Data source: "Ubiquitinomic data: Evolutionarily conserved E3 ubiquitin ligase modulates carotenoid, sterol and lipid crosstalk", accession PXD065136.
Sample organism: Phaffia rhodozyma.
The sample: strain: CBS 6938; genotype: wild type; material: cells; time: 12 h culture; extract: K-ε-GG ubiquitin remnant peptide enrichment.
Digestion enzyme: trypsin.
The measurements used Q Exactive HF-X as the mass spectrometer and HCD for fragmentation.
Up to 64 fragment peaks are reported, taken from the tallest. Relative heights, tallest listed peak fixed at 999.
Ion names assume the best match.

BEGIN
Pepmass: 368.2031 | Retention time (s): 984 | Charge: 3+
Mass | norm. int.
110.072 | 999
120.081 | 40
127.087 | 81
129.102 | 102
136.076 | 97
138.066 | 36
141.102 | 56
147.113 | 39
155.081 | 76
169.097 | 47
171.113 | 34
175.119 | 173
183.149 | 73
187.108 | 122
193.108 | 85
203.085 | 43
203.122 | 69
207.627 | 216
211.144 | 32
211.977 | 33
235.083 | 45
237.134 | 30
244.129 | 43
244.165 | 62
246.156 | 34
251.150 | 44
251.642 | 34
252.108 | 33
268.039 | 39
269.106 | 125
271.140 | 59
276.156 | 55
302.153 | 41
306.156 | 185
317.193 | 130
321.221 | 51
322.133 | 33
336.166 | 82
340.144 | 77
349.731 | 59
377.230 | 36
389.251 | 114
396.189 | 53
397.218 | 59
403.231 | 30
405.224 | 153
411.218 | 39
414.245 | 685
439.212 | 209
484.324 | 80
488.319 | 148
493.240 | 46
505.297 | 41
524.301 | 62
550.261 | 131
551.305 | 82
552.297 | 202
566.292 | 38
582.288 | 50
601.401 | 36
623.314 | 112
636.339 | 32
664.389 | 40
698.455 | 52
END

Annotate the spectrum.
y1 +R = 175.12; y2 +A = 246.16; y3 +A = 317.19; y4 +P = 414.25; y4++ = 207.63; y5 +H = 551.31; y5++ = 276.16; y6 +L = 664.39; b2 +HM = 269.11; b3 +A = 340.14; b4 +V = 439.21; b5 +L = 552.30; y4-NH3 = 397.22; b3-H2O = 322.13; a4 = 411.22; a5 = 524.30; internal PA-CO = 141.10; internal PA = 169.10; internal AV = 171.11; internal MA = 203.09; internal LH = 251.15; internal MAV = 302.15; internal HPA = 306.16; immonium H = 110.07

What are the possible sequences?
1) HMAVLHPAAR - 99%